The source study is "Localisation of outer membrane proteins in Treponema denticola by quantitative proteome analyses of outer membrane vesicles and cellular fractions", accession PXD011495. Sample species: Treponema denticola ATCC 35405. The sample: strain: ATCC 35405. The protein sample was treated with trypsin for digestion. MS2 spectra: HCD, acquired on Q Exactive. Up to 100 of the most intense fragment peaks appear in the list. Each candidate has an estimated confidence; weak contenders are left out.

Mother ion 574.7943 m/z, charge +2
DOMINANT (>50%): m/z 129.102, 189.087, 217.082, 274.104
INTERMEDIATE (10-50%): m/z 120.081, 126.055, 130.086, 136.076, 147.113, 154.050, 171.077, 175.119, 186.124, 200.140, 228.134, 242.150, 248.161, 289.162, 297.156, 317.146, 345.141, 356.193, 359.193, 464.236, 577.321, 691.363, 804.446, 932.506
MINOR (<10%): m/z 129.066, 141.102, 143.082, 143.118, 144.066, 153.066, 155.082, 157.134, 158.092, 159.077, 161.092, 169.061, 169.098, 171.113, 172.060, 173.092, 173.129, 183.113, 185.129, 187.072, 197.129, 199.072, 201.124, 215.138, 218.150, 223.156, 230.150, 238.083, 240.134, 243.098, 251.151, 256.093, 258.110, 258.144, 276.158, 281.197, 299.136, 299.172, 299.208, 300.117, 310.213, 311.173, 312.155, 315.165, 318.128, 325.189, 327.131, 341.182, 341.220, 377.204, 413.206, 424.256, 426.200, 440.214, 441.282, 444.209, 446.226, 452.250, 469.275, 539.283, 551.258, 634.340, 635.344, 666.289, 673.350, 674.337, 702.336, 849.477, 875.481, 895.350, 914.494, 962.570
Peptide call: SEGAINISETK (prob. 99%)
Elemental formula: C47H81N13O20; Calculated monoisotopic mass: 1147.5721 Da; Precursor mass error: +1.7 ppm; Explained intensity: 70%; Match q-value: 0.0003
What each peak is: y1 at 147.11 | y2 at 248.16 | y3 at 377.20 | y4 at 464.24 | y5 at 577.32 | y5++ at 289.16 | y6 at 691.36 | y7 at 804.45 | y8 at 875.48 | y9 at 932.51 | b2 at 217.08 | b3 at 274.10 | b4 at 345.14 | y1-H2O at 129.10 | y1-NH3 at 130.09 | y2-H2O at 230.15 | y3-H2O at 359.19 | y4-H2O at 446.23 | y6-H2O at 673.35 | y6-NH3 at 674.34 | y9-H2O at 914.49 | b2-H2O at 199.07 | b3-H2O at 256.09 | b4-H2O at 327.13 | b5-H2O at 440.21 | a2 at 189.09 | a4 at 317.15 | int. GA at 129.07 | int. AI-CO at 157.13 | int. EG-CO at 159.08 | int. EG-H2O at 169.06 | int. IS-CO at 173.13 | int. IS-H2O at 183.11 | int. AI at 185.13 | int. EG at 187.07 | int. IN-CO at 200.14 | int. IS at 201.12 | int. IN at 228.13 | int. GAI at 242.15 | int. EGA at 258.11 | int. NIS-H2O at 297.16 | int. AIN at 299.17 | int. SET-H2O at 300.12 | int. NIS at 315.17 | int. SET at 318.13 | int. INI at 341.22 | int. GAIN at 356.19 | int. NISE at 444.21